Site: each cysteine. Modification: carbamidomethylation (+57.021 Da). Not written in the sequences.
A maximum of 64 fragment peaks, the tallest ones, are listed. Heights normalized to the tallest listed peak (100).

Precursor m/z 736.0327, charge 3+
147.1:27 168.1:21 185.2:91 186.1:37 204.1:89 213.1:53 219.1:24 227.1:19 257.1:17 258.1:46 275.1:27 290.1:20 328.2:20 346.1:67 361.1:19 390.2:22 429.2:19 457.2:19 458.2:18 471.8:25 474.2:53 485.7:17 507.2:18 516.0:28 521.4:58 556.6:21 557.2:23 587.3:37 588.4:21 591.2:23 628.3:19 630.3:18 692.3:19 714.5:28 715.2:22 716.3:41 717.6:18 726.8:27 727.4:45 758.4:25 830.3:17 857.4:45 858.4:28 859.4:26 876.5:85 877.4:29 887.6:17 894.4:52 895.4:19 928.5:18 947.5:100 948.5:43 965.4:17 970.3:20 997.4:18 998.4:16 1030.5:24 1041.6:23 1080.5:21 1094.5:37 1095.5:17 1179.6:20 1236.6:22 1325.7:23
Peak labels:
  147.1 y1
  275.1 y2
  346.1 y3
  474.2 y4
  587.3 y5
  716.3 y6
  876.5 y7
  947.5 y8
  1094.5 y9
  1236.6 y11
  997.4 y18 2+
  213.1 b2
  328.2 b3
  857.4 b8
  429.2 b8 2+
  970.3 b9
  485.7 b9 2+
  1041.6 b10
  521.4 b10 2+
  557.2 b11 2+
  630.3 b12 2+
  1030.5 b19 2+
  257.1 y2-H2O
  258.1 y2-NH3
  457.2 y4-NH3
  887.6 y16-H2O 2+
  185.2 a2
  877.4 y7 isotope
  948.5 y8 isotope
  1095.5 y9 isotope
ID: VLDSKGQELAAM(ox)ACELQAQK
Certainty: very high
Next best: n/a
Chemical formula: C91H156N26O33S2; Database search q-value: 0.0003; Species: Homo sapiens; Neutral mass: 2205.076 Da

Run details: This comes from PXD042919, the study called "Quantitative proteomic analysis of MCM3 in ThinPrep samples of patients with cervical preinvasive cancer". Material from Homo sapiens was analysed. Sample conditions: material: cervical cytology cells (ThinPrep liquid-based sample); method: Orbitrap Fusion Lumos, DDA. The enzyme used for digestion was trypsin. Fragment masses are of low resolution, good to about 0.5 m/z.